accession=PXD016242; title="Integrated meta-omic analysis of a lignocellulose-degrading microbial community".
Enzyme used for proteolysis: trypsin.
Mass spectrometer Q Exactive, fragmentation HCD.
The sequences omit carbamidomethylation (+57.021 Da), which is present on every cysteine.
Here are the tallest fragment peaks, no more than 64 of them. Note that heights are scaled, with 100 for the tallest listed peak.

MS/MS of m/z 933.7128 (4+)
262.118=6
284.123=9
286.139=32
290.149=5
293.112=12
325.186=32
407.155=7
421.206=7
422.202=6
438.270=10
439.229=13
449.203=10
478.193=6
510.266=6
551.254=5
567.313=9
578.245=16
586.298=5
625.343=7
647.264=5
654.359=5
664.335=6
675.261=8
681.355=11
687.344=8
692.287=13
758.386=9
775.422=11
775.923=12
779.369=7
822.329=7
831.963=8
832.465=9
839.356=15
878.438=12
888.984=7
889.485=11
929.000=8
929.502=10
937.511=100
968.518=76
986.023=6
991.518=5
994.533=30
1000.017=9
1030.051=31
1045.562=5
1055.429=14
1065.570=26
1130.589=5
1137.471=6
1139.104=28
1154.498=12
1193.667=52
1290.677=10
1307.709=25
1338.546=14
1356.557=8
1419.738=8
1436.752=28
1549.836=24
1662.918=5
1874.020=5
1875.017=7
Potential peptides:
1. ADVYENFTDVDSVFAANPNIIENPKPIATFTYR | 0.99
Monoisotopic mass: 3730.8155 Da
Precursor error: +1.8 ppm
Bond coverage: 24 of 32
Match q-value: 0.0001
From protein: Aspartokinase (Cthe_1375, A3DF78)
Protein positions: 212-244
Organism: Acetivibrio thermocellus
Precursor neutral mass: 3730.822 Da
Peak labels:
y3	439.229
y4	586.298
y5	687.344
y6	758.386
y8	968.518
y10	1193.667
y11	1307.709
y11++	654.359
y12	1436.752
y13	1549.836
y13++	775.422
y14	1662.918
y14++	831.963
y15++	888.984
y16	1874.020
y16++	937.511
y16+++	625.343
y17++	994.533
y18++	1030.051
y19++	1065.570
y20++	1139.104
b3	286.139
b4	449.203
b5	578.245
b6	692.287
b7	839.356
b9	1055.429
b10	1154.498
b12	1356.557
y3-NH3	422.202
y11-NH3	1290.677
y12-NH3	1419.738
y16-NH3++	929.000
y17-NH3++	986.023
y20-NH3++	1130.589
b6-NH3	675.261
b7-NH3	822.329
b10-NH3	1137.471
b12-H2O	1338.546
a4	421.206
int NF	262.118
int FAA	290.149
int YE	293.112
int PNI	325.186
int YEN	407.155
int PNII	438.270
int NFTD	478.193
int PNIIE	567.313
int PNIIEN	681.355
y13++ isotope	775.923
y14++ isotope	832.465
y15++ isotope	889.485
y16-NH3++ isotope	929.502
y16 isotope	1875.017